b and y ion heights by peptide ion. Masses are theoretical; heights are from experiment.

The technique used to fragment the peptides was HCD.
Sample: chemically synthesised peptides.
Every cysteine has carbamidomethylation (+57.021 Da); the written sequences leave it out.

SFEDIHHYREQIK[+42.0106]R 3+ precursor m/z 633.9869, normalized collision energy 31
175.119:7 y1+
235.108:17 b2+
364.150:4 b3+
436.259:6 y6++
479.177:8 b4+
517.791:16 y7++
586.320:37 y8++
654.850:59 y9++
711.392:37 y10++
715.410:1 y5+
729.320:2 b6+
768.905:45 y11++
833.426:100 y12++
906.961:7 y13++

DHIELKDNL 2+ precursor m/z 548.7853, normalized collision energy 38
132.102:3 y1+
246.145:2 y2+
253.093:100 b2+
366.177:19 b3+
368.703:3 b6++
426.217:6 b7++
489.267:9 y4+
491.272:2 y8++
495.220:19 b4+
602.351:3 y5+
608.304:9 b5+
731.393:4 y6+
736.399:1 b6+
851.426:3 b7+

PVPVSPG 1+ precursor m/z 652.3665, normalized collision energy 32
173.092:34 y2+
197.128:57 b2+
260.124:100 y3+
294.181:17 b3+
359.193:1 y4+
393.250:14 b4+
456.245:83 y5+
480.282:22 b5+
555.314:4 y6+

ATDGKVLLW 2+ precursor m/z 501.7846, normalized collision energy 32
173.092:38 b2+
205.097:100 y1+
288.119:2 b3+
318.181:27 y2+
343.198:1 b7++
345.140:4 b4+
466.266:3 y8++
473.235:13 b5+
530.334:2 y4+
572.304:25 b6+
685.388:55 b7+
715.450:18 y6+
798.472:33 b8+
830.477:35 y7+
931.525:3 y8+

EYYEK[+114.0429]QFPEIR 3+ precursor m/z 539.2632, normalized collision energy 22
175.119:1 y1+
257.653:25 y4++
288.203:5 y2+
293.113:8 b2+
331.187:7 y5++
395.216:2 y6++
417.246:3 y3+
478.211:1 b6++
514.298:100 y4+
516.285:9 y7++
551.746:2 b7++
580.807:4 y8++
585.219:1 b4+
661.367:22 y5+
662.338:21 y9++
743.870:2 y10++
789.425:5 y6+
955.416:3 b6+
1102.484:2 b7+

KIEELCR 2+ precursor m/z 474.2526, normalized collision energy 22
175.119:4 y1+
242.186:15 b2+
335.150:4 y2+
371.229:5 b3+
410.205:3 y6++
448.234:9 y3+
500.271:3 b4+
577.276:17 y4+
706.319:100 y5+
773.386:1 b6+
819.403:74 y6+

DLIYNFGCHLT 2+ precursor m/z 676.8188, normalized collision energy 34
120.066:2 y1+
229.118:100 b2+
233.150:2 y2+
342.202:22 b3+
370.208:20 y3+
530.239:4 y4+
587.261:12 y5+
734.329:9 y6+
848.372:12 y7+
1011.435:17 y8+
1124.519:2 y9+